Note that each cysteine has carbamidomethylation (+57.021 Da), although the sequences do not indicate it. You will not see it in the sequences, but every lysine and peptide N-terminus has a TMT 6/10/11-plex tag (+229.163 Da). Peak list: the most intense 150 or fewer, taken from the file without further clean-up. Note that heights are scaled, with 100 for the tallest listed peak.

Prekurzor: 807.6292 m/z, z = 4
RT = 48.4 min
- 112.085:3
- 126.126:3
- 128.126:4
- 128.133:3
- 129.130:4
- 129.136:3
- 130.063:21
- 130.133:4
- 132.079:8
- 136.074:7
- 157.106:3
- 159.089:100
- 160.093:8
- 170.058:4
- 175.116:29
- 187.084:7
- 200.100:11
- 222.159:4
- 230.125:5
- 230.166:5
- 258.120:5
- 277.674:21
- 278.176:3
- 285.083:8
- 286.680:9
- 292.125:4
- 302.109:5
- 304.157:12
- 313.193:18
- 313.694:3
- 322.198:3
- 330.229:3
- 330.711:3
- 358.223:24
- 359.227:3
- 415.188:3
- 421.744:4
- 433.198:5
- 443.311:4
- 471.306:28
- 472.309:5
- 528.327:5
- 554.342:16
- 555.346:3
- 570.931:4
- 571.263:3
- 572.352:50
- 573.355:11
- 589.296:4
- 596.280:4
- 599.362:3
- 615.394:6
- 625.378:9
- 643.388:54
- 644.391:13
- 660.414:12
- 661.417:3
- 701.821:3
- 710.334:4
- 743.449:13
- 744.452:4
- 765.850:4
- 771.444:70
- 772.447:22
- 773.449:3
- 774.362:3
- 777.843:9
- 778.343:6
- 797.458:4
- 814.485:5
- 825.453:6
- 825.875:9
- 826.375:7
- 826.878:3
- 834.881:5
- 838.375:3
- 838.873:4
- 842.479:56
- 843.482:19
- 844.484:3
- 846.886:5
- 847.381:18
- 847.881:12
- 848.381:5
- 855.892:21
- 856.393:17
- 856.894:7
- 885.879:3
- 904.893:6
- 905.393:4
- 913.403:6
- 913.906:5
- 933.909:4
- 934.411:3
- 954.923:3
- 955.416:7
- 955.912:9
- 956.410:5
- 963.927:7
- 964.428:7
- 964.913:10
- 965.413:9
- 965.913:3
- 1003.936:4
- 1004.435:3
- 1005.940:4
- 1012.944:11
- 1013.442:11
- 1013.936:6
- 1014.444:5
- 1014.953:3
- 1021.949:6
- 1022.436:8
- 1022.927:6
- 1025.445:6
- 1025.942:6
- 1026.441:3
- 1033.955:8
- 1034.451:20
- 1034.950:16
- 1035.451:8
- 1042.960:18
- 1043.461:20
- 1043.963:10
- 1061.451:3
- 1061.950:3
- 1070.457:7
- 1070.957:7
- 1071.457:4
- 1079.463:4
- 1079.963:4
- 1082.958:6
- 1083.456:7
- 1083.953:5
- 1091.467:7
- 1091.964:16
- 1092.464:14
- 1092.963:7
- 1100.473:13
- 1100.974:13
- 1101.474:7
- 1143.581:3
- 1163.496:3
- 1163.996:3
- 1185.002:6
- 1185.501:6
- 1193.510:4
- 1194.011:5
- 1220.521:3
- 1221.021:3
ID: QITAQAWDGTTDYQVEETSREREER (confident)
Modifications: only the fixed ones; Theoretical neutral mass: 3226.5330 Da; Precursor mass error: -14.0 ppm; Matched intensity: 75%; Bond coverage: 18 of 24; Organism: Mus musculus; Residues whose order the peaks leave open: G9-T10, V15-E16, E17-E21
Assignments:
ion	m/z
y1	175.116
y2	304.157
y3	433.198
y4	589.296
y9(2+)	596.280
y11(2+)	710.334
y12(2+)	774.362
y13(2+)	855.892
y13(3+)	570.931
y14(2+)	913.403
y15(2+)	963.927
y17(2+)	1042.960
y18(2+)	1100.473
y19(2+)	1193.510
b1	358.223
b2	471.306
b3	572.352
b4	643.388
b5	771.444
b6	842.479
b8	1143.581
y1-H2O	157.106
y3-H2O	415.188
y11-NH3(2+)	701.821
y12-NH3(2+)	765.850
y13-H2O(2+)	846.886
y13-NH3(2+)	847.381
y14-NH3(2+)	904.893
y15-H2O(2+)	954.923
y15-NH3(2+)	955.416
y16-NH3(2+)	1005.940
y17-H2O(2+)	1033.955
y17-NH3(2+)	1034.451
y18-H2O(2+)	1091.467
y18-NH3(2+)	1091.964
y19-NH3(2+)	1185.002
y20-NH3(2+)	1220.521
b3-H2O	554.342
b4-H2O	625.378
b6-NH3	825.453
a1	330.229
a2	443.311
a4	615.394
a5	743.449
a6	814.485
internal AQ	200.100
internal AW-CO	230.125
internal AW	258.120
internal YQ	292.125
internal WD	302.109
R-NH3 immonium	112.085
Y immonium	136.074
W immonium	159.089
tag ion	230.166
reporter ion	126.126
reporter ion	128.126
reporter ion	128.133
reporter ion	129.130
reporter ion	129.136
reporter ion	130.133
W immonium M+1	160.093
b1 M+1	359.227
b2 M+1	472.309
b3-H2O M+1	555.346
y13(3+) M+1	571.263
b3 M+1	573.355
b4 M+1	644.391
a5 M+1	744.452
b5 M+1	772.447
b5 M+2	773.449
b6 M+1	843.482
b6 M+2	844.484
y13-NH3(2+) M+1	847.881
y13-NH3(2+) M+2	848.381
y13(2+) M+1	856.393
y13(2+) M+2	856.894
y14-NH3(2+) M+1	905.393
y14(2+) M+1	913.906
y15-NH3(2+) M+1	955.912
y15-NH3(2+) M+2	956.410
y15(2+) M+1	964.428
y17-NH3(2+) M+1	1034.950
y17-NH3(2+) M+2	1035.451
y17(2+) M+1	1043.461
y17(2+) M+2	1043.963
y18-NH3(2+) M+1	1092.464
y18-NH3(2+) M+2	1092.963
y18(2+) M+1	1100.974
y18(2+) M+2	1101.474
y19-NH3(2+) M+1	1185.501
y19(2+) M+1	1194.011
y20-NH3(2+) M+1	1221.021

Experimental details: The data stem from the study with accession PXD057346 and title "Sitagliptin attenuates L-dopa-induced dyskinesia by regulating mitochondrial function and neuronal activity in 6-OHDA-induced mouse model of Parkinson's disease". Taxon: Mus musculus. Recorded for this sample: run type: fraction series; material: striatum; mixed conditions: vehicle + L-dopa and sitagliptin + L-dopa; fraction: fraction 01. Proteins were proteolysed with trypsin. Acquired on Orbitrap Exploris 240 with HCD.